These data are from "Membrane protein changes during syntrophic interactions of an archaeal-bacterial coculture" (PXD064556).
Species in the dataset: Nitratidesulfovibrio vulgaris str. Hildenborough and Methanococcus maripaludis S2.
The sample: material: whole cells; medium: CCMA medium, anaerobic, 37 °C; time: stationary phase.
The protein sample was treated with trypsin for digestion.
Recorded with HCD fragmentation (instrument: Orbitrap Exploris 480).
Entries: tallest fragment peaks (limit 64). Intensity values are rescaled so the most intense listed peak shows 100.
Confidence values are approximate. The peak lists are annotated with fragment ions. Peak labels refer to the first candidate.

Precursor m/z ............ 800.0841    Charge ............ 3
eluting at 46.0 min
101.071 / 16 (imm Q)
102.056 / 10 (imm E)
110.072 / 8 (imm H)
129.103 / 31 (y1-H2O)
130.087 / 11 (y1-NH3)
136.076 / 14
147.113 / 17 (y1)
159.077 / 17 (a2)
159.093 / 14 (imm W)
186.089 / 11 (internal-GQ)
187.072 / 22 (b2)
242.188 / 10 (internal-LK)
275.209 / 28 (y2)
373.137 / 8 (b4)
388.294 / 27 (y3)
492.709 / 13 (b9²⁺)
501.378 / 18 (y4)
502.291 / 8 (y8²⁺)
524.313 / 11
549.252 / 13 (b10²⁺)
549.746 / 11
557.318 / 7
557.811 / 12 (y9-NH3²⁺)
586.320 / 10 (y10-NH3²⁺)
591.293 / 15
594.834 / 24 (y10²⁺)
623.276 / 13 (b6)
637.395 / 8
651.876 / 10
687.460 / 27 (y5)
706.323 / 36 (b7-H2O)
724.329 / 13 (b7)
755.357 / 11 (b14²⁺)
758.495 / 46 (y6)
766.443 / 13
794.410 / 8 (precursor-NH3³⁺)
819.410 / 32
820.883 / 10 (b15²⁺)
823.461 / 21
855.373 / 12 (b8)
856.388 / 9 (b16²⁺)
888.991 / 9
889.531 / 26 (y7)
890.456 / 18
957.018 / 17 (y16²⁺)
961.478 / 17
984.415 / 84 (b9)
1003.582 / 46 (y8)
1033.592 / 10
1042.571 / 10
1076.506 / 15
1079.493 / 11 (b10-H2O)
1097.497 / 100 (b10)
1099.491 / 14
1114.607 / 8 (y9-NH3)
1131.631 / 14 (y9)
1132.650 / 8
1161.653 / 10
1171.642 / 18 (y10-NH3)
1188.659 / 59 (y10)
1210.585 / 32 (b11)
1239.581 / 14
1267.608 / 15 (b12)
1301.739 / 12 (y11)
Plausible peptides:
1. DAEGLHTMELLGQNMAWILKK (confidence 75%)
2. DAEGLHTMELLGQNMAWLLKK (confidence 25%)
Measured neutral mass: 2397.230 Da
Probably mixed in: APELLLEGPLQYDAAIDMDVAR/3 at m/z 800.75, with b5 524.313, y5 591.293, b6 637.395, b7 766.443, y7 819.410, b8 823.461, y9 961.478, b10 1033.592, y10 1076.506, b11 1161.653, y11 1239.581